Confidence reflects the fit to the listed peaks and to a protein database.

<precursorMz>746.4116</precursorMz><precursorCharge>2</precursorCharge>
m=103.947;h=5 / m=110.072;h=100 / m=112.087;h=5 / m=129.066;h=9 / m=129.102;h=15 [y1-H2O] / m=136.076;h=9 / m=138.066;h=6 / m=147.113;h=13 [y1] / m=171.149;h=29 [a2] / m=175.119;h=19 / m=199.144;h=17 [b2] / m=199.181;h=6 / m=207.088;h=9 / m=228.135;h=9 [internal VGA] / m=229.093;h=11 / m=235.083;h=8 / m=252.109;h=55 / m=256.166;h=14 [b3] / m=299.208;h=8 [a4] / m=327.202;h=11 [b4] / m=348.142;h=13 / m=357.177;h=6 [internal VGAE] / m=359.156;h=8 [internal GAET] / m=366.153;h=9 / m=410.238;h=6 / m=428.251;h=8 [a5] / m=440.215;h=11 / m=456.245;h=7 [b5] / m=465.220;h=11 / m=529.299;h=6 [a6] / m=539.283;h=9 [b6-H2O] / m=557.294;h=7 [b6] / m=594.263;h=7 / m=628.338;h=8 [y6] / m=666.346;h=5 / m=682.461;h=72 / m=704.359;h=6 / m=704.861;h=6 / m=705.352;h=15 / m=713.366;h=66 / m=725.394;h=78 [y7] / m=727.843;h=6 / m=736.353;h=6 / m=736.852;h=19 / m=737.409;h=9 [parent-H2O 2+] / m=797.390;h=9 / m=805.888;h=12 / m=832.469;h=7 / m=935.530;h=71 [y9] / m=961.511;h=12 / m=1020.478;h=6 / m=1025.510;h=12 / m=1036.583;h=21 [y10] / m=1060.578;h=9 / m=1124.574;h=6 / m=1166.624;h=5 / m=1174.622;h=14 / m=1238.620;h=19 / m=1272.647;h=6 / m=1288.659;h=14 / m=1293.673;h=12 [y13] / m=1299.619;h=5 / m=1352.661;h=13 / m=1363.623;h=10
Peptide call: VVGAETPLPPAANQK
Confidence in the match: high, 99%
Lower-ranked matches: none
PTMs: none
Molecular formula: C66H110N18O21
Theoretical neutral mass: 1490.8093 Da
Precursor mass error: -0.4 ppm
Intensity explained: 36%
Cleavages seen: 8 of 14
Measured neutral mass: 1490.809 Da

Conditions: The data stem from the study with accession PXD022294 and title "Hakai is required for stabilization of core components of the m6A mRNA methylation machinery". Biological source: Drosophila melanogaster. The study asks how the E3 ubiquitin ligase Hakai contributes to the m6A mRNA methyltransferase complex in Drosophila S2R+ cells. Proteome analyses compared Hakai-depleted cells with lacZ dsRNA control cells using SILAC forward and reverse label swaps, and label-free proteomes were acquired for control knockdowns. Recorded for this sample: strain: S2R+; material: cells; genotype: control knockdown (lacZ dsRNA). The protease here was trypsin. Measured on Q Exactive Plus (HCD).